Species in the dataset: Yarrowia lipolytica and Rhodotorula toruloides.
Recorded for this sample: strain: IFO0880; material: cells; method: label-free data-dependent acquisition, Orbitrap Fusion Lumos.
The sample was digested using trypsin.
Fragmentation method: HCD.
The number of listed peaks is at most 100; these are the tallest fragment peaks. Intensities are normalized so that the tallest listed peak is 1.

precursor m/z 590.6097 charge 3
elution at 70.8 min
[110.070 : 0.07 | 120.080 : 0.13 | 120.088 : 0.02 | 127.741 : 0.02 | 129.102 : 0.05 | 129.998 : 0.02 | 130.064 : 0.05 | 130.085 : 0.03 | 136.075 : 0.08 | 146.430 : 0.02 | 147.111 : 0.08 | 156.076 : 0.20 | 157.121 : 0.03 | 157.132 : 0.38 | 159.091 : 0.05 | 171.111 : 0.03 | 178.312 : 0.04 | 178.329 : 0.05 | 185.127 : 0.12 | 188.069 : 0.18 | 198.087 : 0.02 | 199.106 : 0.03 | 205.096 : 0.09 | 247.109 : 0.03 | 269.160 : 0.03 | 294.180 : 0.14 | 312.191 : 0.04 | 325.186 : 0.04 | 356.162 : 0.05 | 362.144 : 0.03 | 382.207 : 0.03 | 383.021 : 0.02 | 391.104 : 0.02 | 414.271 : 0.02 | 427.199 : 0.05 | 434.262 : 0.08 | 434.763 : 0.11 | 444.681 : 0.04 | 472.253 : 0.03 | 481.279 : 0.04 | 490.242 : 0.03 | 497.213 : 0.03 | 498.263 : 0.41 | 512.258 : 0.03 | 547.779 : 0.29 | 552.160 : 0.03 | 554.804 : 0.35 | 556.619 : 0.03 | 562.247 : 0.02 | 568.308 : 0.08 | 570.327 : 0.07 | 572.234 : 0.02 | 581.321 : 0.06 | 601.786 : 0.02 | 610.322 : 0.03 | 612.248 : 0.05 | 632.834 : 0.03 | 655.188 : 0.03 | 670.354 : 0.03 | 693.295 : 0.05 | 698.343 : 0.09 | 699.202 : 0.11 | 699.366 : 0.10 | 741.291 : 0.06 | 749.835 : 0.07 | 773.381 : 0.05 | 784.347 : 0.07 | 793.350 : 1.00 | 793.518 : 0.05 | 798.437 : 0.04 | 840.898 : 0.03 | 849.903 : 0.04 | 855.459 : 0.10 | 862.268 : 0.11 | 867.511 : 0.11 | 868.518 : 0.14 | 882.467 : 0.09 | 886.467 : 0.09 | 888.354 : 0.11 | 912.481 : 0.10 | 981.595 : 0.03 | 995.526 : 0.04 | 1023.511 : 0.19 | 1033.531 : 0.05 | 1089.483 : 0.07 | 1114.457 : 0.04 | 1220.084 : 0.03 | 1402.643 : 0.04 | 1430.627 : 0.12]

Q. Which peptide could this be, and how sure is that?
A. ALSLRDPEFEDC[+125.0477]LH
Assignment confidence: firm

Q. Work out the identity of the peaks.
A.
y1	156.076
y2	269.160
y3	497.213
y4	612.248
y5	741.291
y6	888.354
y6^2+	444.681
y8	1114.457
y10^2+	693.295
y11^2+	749.835
y12^2+	793.350
y13^2+	849.903
b2	185.127
b8	882.467
y5-18^2+	362.144
y12-18^2+	784.347
y13-18^2+	840.898
a2	157.132
int SLRD	472.253
imm H	110.070
imm F	120.080

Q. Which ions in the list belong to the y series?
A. y1, y2, y3, y4, y5, y6, y8, y10, y11, y12 and y13.